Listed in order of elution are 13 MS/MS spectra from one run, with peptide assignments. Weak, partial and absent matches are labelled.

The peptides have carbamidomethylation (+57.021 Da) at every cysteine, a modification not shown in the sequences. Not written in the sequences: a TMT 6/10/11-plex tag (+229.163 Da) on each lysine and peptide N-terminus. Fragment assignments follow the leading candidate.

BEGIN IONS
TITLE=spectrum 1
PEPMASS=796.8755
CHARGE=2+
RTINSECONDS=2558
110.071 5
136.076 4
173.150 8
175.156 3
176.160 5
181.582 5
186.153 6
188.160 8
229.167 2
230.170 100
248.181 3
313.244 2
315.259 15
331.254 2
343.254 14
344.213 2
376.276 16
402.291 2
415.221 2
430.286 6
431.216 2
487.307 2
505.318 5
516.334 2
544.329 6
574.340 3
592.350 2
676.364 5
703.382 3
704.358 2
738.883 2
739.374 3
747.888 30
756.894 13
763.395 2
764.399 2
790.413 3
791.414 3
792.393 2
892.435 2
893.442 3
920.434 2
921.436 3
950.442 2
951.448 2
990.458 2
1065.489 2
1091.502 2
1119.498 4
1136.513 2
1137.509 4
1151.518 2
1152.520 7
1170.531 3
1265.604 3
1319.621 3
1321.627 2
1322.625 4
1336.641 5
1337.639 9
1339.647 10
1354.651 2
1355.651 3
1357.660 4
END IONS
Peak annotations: nothing assigned
Candidate: unknown

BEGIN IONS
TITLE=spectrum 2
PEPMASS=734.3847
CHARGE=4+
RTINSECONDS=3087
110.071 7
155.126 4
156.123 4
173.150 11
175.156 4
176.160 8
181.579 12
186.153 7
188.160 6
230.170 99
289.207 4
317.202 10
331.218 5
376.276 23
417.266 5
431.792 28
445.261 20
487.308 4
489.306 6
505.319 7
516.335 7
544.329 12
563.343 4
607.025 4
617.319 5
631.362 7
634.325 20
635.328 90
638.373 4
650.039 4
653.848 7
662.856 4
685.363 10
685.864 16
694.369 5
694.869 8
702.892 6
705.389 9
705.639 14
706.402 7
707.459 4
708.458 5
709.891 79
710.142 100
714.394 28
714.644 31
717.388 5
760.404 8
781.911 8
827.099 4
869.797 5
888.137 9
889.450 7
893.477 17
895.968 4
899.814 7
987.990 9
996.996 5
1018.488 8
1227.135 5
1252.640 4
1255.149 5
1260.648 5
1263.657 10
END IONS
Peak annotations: nothing assigned
Candidate: unidentified

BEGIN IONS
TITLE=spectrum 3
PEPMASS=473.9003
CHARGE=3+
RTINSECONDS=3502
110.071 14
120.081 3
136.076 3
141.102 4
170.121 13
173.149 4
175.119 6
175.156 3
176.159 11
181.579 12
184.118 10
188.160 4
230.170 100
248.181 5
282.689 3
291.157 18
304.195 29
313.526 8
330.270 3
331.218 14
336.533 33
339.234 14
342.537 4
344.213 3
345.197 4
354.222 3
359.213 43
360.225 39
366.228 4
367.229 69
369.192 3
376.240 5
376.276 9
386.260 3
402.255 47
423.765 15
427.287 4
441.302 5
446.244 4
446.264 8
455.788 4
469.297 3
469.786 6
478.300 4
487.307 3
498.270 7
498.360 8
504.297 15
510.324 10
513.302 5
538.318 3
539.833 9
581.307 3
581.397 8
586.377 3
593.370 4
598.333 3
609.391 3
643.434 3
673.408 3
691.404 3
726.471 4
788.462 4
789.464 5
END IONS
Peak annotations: 110.071 imm. H; 184.118 b1²⁺; 230.170 intact tag; 291.157 b3-H3PO4²⁺; 339.234 a1; 367.229 b1; 469.786 b4-H3PO4²⁺; 498.270 b2; 581.307 b3-H3PO4; 643.434 y4-H3PO4
Candidate: HMT[+79.9663]KS[+79.9663]VV - low

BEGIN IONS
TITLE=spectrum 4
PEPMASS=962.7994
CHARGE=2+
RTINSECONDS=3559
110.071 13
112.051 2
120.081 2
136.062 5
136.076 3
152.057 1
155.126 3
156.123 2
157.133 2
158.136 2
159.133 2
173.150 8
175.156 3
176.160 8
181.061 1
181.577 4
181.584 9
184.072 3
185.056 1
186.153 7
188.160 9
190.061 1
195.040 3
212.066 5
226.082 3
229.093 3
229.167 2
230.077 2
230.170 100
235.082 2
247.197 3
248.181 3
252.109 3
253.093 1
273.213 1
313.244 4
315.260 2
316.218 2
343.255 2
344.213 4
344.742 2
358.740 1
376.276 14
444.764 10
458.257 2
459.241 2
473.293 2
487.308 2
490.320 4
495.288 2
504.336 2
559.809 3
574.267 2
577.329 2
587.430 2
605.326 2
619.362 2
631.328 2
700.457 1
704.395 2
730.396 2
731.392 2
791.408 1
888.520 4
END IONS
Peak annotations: nothing assigned
Candidate: unassigned

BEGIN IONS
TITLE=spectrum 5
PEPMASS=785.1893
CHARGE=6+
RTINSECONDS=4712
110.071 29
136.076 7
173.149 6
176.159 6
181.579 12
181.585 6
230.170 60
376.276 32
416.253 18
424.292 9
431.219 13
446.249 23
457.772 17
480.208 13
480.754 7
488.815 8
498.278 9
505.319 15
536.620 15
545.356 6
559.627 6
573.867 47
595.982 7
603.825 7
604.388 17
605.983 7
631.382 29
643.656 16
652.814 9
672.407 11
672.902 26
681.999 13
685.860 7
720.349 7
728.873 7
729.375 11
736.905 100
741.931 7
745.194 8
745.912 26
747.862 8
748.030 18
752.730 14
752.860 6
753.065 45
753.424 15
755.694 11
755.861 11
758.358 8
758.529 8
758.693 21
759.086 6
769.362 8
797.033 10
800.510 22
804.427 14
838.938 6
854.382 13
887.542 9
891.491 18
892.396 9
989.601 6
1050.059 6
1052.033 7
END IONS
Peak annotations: nothing assigned
Candidate: none found

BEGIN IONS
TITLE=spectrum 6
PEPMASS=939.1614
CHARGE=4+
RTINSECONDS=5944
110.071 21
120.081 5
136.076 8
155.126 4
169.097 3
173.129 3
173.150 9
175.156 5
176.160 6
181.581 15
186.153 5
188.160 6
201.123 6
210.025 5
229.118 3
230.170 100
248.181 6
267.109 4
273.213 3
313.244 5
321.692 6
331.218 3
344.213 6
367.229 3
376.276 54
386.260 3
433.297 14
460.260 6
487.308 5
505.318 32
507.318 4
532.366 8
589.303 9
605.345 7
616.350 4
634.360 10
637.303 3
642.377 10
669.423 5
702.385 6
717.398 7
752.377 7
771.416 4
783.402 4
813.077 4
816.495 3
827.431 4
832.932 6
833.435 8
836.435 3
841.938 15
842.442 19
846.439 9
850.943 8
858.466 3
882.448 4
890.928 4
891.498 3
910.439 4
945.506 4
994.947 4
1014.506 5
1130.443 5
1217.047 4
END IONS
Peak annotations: nothing assigned
Candidate: unassigned

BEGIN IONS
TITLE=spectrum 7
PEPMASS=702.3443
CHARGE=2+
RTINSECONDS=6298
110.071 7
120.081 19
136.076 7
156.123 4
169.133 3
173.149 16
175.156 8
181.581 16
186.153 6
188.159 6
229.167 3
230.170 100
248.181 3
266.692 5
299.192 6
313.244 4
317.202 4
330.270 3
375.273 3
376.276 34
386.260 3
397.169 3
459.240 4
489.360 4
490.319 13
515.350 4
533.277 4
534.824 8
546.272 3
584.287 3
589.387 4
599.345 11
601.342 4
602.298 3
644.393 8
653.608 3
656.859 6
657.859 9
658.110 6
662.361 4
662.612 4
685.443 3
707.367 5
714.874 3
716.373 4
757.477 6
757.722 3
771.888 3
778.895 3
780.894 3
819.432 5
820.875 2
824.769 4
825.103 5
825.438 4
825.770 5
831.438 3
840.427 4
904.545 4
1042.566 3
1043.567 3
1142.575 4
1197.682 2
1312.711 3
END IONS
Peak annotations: nothing assigned
Candidate: no peptide assigned

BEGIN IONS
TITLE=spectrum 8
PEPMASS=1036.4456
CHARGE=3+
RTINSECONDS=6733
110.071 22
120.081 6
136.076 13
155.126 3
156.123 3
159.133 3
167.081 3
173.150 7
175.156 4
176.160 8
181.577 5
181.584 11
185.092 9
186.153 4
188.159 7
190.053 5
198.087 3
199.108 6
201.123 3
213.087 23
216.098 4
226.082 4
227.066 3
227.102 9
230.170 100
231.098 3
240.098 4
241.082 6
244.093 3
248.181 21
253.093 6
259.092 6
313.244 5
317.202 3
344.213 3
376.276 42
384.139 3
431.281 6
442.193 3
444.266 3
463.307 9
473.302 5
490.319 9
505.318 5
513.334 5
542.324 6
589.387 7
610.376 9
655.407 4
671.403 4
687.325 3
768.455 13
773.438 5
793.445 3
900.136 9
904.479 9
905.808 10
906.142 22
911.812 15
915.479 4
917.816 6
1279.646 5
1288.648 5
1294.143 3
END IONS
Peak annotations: nothing assigned
Candidate: unidentified

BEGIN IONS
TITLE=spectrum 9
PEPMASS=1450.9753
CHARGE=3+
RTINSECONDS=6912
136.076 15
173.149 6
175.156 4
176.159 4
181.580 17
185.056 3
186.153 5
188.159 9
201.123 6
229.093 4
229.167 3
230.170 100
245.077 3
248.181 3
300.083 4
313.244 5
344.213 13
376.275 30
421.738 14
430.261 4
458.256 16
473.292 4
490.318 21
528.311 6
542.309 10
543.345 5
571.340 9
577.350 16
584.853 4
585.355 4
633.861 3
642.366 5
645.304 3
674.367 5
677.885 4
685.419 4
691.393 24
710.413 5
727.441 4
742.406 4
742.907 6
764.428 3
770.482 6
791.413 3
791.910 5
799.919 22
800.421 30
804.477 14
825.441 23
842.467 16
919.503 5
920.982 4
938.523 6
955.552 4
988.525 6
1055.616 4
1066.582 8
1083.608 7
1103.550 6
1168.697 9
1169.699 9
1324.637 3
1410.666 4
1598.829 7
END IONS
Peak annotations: nothing assigned
Candidate: no confident match

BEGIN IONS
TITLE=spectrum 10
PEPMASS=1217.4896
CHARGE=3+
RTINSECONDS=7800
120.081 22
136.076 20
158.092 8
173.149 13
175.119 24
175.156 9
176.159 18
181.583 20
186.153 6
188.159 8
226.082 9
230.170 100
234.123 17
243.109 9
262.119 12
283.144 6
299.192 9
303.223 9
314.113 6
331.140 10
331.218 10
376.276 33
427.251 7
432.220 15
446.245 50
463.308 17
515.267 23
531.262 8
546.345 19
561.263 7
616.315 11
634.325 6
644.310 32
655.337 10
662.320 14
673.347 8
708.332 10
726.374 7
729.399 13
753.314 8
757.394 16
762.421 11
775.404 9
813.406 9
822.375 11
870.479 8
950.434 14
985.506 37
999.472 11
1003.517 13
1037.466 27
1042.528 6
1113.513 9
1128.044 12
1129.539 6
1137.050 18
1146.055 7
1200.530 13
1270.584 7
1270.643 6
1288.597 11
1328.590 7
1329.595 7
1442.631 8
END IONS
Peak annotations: 120.081 imm. F; 136.076 imm. Y; 158.092 y1-NH3; 175.119 y1; 230.170 intact tag; 243.109 internal-GAN; 427.251 b2-H3PO4; 432.220 y3; 561.263 y4; 655.337 b4-H3PO4; 708.332 y5; 726.374 b5-H3PO4; 753.314 b4; 813.406 b6-H3PO4; 822.375 y6; 950.434 y8; 999.472 b8-H3PO4; 1037.466 y9; 1113.513 b9-H3PO4; 1200.530 y10; 1328.590 y11; 1329.595 y11 M+1; 1442.631 y12
Candidate: S[+79.9663]QNNASGENFS[+79.9663]QMNFYNQYSGANFEQER - medium; else S[+79.9663]QNNASGENFSQMNFY[+79.9663]NQYSGANFEQER - very low

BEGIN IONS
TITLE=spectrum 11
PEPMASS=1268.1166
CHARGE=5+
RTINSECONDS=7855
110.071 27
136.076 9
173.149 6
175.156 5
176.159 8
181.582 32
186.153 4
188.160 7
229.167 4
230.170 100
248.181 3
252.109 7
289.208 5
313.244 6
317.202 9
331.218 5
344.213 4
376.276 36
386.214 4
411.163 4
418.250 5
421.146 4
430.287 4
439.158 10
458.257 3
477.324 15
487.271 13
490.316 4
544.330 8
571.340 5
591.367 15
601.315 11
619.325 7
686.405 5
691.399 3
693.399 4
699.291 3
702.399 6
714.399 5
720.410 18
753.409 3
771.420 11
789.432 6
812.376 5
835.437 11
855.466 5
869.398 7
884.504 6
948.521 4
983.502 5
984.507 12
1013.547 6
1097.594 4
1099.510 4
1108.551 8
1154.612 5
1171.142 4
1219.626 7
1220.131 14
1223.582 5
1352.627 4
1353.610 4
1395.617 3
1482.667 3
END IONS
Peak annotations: nothing assigned
Candidate: unassigned

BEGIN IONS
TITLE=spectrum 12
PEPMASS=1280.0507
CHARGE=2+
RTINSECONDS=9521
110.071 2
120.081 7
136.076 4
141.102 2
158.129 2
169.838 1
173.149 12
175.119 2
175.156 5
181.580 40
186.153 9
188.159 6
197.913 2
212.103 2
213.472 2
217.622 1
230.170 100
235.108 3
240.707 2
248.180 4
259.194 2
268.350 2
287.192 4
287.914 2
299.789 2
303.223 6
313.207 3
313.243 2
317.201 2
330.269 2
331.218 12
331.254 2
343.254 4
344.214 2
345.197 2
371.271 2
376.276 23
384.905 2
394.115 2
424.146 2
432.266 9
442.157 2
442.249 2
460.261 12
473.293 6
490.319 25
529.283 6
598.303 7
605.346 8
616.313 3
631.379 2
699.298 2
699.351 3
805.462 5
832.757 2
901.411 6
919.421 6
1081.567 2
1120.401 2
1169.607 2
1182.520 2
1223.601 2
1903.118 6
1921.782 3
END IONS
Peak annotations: 120.081 imm. F; 230.170 intact tag; 303.223 a1; 331.218 b1; 376.276 y1; 432.266 a2; 442.249 b2-H2O; 460.261 b2; 473.293 y2-NH3; 490.319 y2; 529.283 b3-H3PO4; 605.346 y3; 616.313 b4-H3PO4; 805.462 y5; 919.421 b7-H3PO4; 1081.567 y7
Candidate: TES[+79.9663]STSDFFS[+79.9663]FESIDNK - medium; else TESS[+79.9663]TSDFFS[+79.9663]FESIDNK - very low; else TESSTS[+79.9663]DFFS[+79.9663]FESIDNK - very low

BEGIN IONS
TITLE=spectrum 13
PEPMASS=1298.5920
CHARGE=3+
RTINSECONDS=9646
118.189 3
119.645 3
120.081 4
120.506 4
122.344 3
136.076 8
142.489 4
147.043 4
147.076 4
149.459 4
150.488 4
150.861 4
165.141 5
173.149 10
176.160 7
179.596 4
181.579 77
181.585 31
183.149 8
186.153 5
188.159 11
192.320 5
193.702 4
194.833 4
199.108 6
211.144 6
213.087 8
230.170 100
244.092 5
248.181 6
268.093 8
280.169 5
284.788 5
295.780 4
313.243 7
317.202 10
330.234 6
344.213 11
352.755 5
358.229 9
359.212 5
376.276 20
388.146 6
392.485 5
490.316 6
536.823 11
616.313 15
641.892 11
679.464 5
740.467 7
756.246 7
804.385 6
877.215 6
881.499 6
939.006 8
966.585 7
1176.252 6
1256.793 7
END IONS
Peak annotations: nothing assigned
Candidate: unidentified

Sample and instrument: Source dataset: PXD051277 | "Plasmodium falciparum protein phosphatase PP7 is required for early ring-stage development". The sample is from Plasmodium falciparum 3D7. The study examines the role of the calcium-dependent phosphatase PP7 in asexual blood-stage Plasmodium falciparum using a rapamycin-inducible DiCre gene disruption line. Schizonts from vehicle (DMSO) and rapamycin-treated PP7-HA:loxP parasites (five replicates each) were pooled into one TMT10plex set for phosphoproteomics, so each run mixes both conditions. Experimental condition: strain: 3D7 DiCre PP7-HA:loxP; material: schizonts (saponin-lysed parasite pellet); medium: RPMI 1640 with Albumax II in human erythrocytes; extract: SMOAC phosphopeptide enrichment, basic reversed-phase fractionation; tmt channels: vehicle (DMSO) vs rapamycin-induced PP7 disruption, 5 each; fraction: fraction 4. Peptides were produced with trypsin as the protease. For these measurements the instrument was Orbitrap Eclipse and fragmentation was done by HCD.